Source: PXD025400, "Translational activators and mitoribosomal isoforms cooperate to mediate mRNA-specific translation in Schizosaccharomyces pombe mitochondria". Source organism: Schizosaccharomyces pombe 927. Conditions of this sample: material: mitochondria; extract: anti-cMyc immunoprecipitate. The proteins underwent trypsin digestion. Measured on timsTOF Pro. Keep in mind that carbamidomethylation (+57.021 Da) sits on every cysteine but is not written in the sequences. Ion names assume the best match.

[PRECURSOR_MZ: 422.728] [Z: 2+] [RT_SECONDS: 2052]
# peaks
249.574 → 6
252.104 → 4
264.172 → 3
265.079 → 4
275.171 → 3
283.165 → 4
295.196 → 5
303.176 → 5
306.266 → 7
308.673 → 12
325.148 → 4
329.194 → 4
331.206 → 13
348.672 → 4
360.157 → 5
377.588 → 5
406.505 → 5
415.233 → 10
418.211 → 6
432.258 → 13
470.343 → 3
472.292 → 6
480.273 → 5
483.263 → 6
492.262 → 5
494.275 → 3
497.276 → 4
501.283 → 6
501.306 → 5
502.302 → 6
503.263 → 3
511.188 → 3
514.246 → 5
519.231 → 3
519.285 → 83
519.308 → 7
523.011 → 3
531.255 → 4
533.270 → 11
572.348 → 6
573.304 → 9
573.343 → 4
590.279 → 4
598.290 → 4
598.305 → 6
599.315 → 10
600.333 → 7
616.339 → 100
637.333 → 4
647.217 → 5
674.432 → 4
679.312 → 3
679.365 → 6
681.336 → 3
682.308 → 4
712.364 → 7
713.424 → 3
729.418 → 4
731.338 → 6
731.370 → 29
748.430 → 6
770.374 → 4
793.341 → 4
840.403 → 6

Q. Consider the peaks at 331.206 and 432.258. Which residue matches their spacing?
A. A difference of 101.052 is observed; it matches threonine (T), residue mass 101.048.

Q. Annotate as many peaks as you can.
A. 331.206 y3, 432.258 y4, 519.285 y5, 616.339 y6, 308.673 y6^2, 731.370 y7, 514.246 b5, 415.233 y4-NH3, 501.283 y5-H2O, 599.315 y6-NH3

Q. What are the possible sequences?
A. IDPSTGVR - secure

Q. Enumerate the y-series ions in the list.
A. y3, y4, y5, y6 and y7.

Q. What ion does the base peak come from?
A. The annotation at m/z 616.339 is y6, which stands for the last 6 residues (PSTGVR), charge 1+.

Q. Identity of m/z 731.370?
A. The ion y7 gives the peak at m/z 731.370; it corresponds to the last 7 residues (DPSTGVR), charge 1+.

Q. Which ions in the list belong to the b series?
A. b5.